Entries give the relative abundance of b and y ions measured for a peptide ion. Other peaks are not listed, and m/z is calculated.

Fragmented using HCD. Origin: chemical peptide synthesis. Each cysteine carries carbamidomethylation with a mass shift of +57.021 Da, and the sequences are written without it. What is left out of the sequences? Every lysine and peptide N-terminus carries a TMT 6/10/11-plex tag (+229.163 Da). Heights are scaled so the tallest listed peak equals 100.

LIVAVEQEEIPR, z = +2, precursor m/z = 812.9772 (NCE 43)
175.119	57	y1
272.172	52	y2
343.254	100	b1
385.256	23	y3
456.338	58	b2
514.298	20	y4
555.407	41	b3
626.444	57	b4
725.512	24	b5
771.400	13	y6
854.555	19	b6
999.511	8	y8
1070.548	10	y9
1169.616	12	y10
1282.700	8	y11

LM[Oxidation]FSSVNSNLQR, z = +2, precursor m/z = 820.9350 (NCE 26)
175.119	77	y1
303.178	11	y2
343.254	100	b1
416.262	8	y3
490.290	22	b2
530.305	10	y4
617.337	11	y5
637.358	14	b3
724.390	11	b4
731.379	16	y6
811.422	13	b5
830.448	17	y7

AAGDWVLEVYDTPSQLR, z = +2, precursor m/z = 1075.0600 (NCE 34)
175.119	21	y1
288.203	5	y2
301.207	20	b1
372.244	12	b2
429.266	8	b3
544.293	78	b4
600.346	15	y5
701.394	100	y6
730.372	22	b5
816.421	7	y7
829.441	35	b6
942.525	19	b7
979.484	12	y8
1071.567	31	b8
1078.553	14	y9
1170.636	12	b9
1207.595	14	y10
1320.679	13	y11
1419.748	6	y12
1448.726	28	b11
1605.827	24	y13

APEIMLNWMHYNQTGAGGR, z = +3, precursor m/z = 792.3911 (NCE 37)
175.119	33	y1
232.140	4	y2
289.162	7	y3
301.207	58	b1
360.199	5	y4
398.260	3	b2
417.220	17	y5
518.268	17	y6
527.303	78	b3
530.750	6	y10^2+
640.387	99	b4
646.327	13	y7
760.370	43	y8
771.427	100	b5
884.511	32	b6
923.433	59	y9
998.554	64	b7
1060.492	40	y10
1184.634	10	b8
1191.532	18	y11
1315.674	5	b9
1377.612	6	y12
1491.655	5	y13
1604.739	3	y14

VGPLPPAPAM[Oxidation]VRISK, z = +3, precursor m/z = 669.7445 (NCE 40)
329.239	58	b1
366.750	3	y4^2+
376.276	14	y1
386.260	52	b2
416.284	14	y5^2+
463.308	27	y2
483.313	11	b3
573.847	3	y8^2+
576.392	23	y3
596.397	100	b4
657.892	6	y10^2+
693.450	5	b5
706.418	22	y11^2+
732.493	3	y4
831.561	3	y5
839.997	3	y14^2+
861.540	25	b7
1029.629	3	b9
1146.687	3	y8
1176.665	2	b10
1314.776	3	y10
1411.829	5	y11
1631.950	5	b14

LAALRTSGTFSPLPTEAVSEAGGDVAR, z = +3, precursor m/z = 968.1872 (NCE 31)
175.119	8	y1
246.156	2	y2
343.254	7	b1
345.224	24	y3
377.760	2	b5^2+
414.291	3	b2
460.251	1	y4
485.328	2	b3
517.273	2	y5
550.835	2	b9^2+
574.294	10	y6
598.413	2	b4
624.369	10	b10^2+
645.331	18	y7
667.885	37	b11^2+
679.831	28	y14^2+
716.411	13	b12^2+
736.373	2	y15^2+
772.954	100	b13^2+
774.374	9	y8
784.899	6	y16^2+
821.480	4	b14^2+
828.415	3	y17^2+
861.406	41	y9
872.004	10	b15^2+
936.525	34	b16^2+
960.474	21	y10
972.044	29	b17^2+
1021.578	21	b18^2+
1031.512	23	y11
1065.094	5	b19^2+
1100.662	2	b9
1129.615	10	b20^2+
1160.554	12	y12
1165.134	6	b21^2+
1193.644	2	b22^2+
1209.617	2	y24^2+
1222.155	1	b23^2+
1245.135	4	y25^2+
1247.731	5	b10
1261.602	11	y13
1279.669	18	b24^2+
1280.654	14	y26^2+
1329.203	2	b25^2+
1334.763	17	b11
1358.655	68	y14
1364.721	4	b26^2+
1471.739	4	y15
1544.900	23	b13
1568.792	8	y16
1655.823	2	y17

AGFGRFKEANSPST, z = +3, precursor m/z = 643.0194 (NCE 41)
120.066	30	y1
120.081	48	imm. F
207.098	40	y2
301.207	55	b1
304.150	100	y3
358.229	38	b2
359.714	18	b5^2+
391.182	13	y4
505.297	38	b3
562.319	31	b4
676.398	35	b8^2+
683.370	12	y10^2+
718.420	7	b5
768.938	42	b10^2+
813.925	12	y13^2+
865.488	14	b6
1422.754	8	y11

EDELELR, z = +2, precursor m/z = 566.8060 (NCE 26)
175.119	28	y1
288.203	100	y2
359.213	5	b1
474.240	28	b2
530.330	12	y4
603.282	18	b3
659.372	20	y5
716.366	12	b4
774.399	4	y6
845.409	76	b5
958.493	12	b6

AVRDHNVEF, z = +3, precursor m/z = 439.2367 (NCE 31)
166.086	23	y1
336.206	12	b4^2+
404.735	39	b5^2+
461.756	100	b6^2+
511.291	23	b7^2+
575.812	26	b8^2+
671.404	3	b4
922.506	2	b6

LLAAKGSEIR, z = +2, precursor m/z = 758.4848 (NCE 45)
175.119	95	y1
288.203	94	y2
343.254	100	b1
456.338	57	b2
478.339	6	b5^2+
504.278	6	y4
527.375	49	b3
550.366	5	b7^2+
561.299	11	y5
587.361	7	y9^2+
598.413	23	b4
614.887	12	b8^2+
989.594	7	y7
1060.631	16	y8
1173.715	18	y9

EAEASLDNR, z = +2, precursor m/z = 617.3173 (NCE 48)
175.119	54	y1
289.162	100	y2
359.213	32	b1
404.189	3	y3
430.250	17	b2
559.292	41	b3
630.330	25	b4
675.342	9	y6
717.362	19	b5
875.422	5	y8
945.473	5	b7